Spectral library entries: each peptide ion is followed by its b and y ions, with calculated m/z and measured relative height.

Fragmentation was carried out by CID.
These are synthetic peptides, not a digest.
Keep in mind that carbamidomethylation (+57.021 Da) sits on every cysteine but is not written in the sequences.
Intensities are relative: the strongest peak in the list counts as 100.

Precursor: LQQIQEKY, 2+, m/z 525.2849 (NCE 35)
182.081 9 y1
242.150 45 b2
310.176 17 y2
370.208 26 b3
434.748 15 b7²⁺
439.219 16 y3
468.743 11 y7²⁺
483.293 24 b4
567.277 20 y4
611.351 14 b5
680.361 28 y5
740.394 26 b6
808.420 100 y6
868.489 16 b7
936.479 3 y7

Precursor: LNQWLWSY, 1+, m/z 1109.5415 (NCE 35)
356.193 3 b3
542.272 22 b4
568.277 2 y4
655.356 56 b5
754.356 13 y5
841.436 100 b6
882.414 12 y6
928.468 58 b7
996.457 2 y7

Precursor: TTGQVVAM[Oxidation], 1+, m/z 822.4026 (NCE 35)
237.090 2 y2
336.159 12 y3
388.183 9 b4
435.227 18 y4
487.251 35 b5
563.286 3 y5
586.320 100 b6
620.307 25 y6
657.357 64 b7
721.355 2 y7

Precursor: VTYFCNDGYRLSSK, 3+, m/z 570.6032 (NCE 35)
201.123 5 b2
405.727 2 y7²⁺
520.262 2 y9²⁺
600.277 11 y10²⁺
673.812 14 y11²⁺
755.343 100 y12²⁺
805.867 18 y13²⁺

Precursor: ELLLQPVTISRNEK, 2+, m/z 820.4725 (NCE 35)
243.134 3 b2
356.218 9 b3
469.302 5 b4
522.296 3 y9²⁺
546.299 2 y4
586.325 2 y10²⁺
597.361 4 b5
625.877 1 b11²⁺
633.331 9 y5
642.867 11 y11²⁺
699.409 12 y12²⁺
746.416 5 y6
747.420 2 b13²⁺
755.951 5 y13²⁺
793.482 1 b7
847.463 10 y7
946.532 3 y8
1043.584 100 y9
1171.643 16 y10
1284.727 5 y11
1364.790 1 b12
1493.832 2 b13

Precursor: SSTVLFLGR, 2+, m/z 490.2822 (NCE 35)
175.119 10 y1
232.140 35 y2
276.119 2 b3
345.224 27 y3
375.187 25 b4
446.766 6 y8²⁺
605.377 100 y5
635.340 12 b6
704.445 21 y6
748.424 19 b7
805.445 27 b8

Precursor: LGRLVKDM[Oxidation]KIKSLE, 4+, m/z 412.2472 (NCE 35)
148.060 5 y1
295.181 2 y5²⁺
327.214 2 b3
334.234 3 b6²⁺
348.177 1 y3
353.211 3 b9³⁺
359.229 3 y6²⁺
369.874 2 y9³⁺
391.748 100 b7²⁺
402.897 2 y10³⁺
432.747 97 y7²⁺
440.298 2 b4
462.615 3 b12³⁺
476.271 5 y4
490.260 6 y8²⁺
500.309 81 b13³⁺
511.632 38 y13³⁺
529.313 8 b9²⁺
539.366 5 b5
554.308 5 y9²⁺
589.356 5 y5
649.902 3 b11²⁺
667.461 1 b6
693.419 1 b12²⁺
717.451 2 y6

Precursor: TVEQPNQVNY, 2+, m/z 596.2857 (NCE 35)
182.081 26 y1
201.123 9 b2
296.124 51 y2
330.166 17 b3
395.193 29 y3
458.225 71 b4
523.251 17 y4
555.277 66 b5
637.294 3 y5
669.320 9 b6
734.347 100 y6
797.379 40 b7
862.405 29 y7
896.447 97 b8
991.448 6 y8
1010.490 49 b9

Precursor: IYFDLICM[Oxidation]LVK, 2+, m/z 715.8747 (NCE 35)
246.181 12 y2
277.155 33 b2
359.265 7 y3
390.211 3 y6²⁺
424.223 8 b3
446.753 3 y7²⁺
504.267 3 y8²⁺
506.301 18 y4
539.250 30 b4
577.801 47 y9²⁺
652.334 70 b5
659.333 33 y10²⁺
666.331 92 y5
765.418 50 b6
779.415 79 y6
892.499 27 y7
925.449 15 b7
1007.526 45 y8
1072.484 10 b8
1154.595 85 y9
1185.568 36 b9
1284.637 100 b10
1317.658 3 y10

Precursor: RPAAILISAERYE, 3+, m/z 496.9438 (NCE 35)
148.060 7 y1
234.116 1 y3²⁺
254.161 3 b2
255.163 2 b5²⁺
298.637 6 y4²⁺
311.124 30 y2
311.705 11 b6²⁺
325.198 4 b3
334.156 10 y5²⁺
368.247 99 b7²⁺
377.672 51 y6²⁺
396.235 8 b4
411.763 100 b8²⁺
434.214 29 y7²⁺
447.282 54 b9²⁺
467.225 24 y3
490.756 14 y8²⁺
509.319 15 b5
511.803 17 b10²⁺
547.298 3 y9²⁺
589.854 33 b11²⁺
596.267 63 y4
618.335 2 y11²⁺
622.404 57 b6
667.305 46 y5
671.385 97 b12²⁺
735.488 25 b7
754.337 58 y6
822.520 7 b8
867.421 8 y7
893.557 1 b9

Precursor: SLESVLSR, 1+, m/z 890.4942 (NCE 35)
330.166 5 b3
375.235 3 y3
417.198 4 b4
474.303 4 y4
516.266 5 b5
561.336 100 y5
629.350 3 b6
690.378 5 y6
716.383 2 b7
803.462 2 y7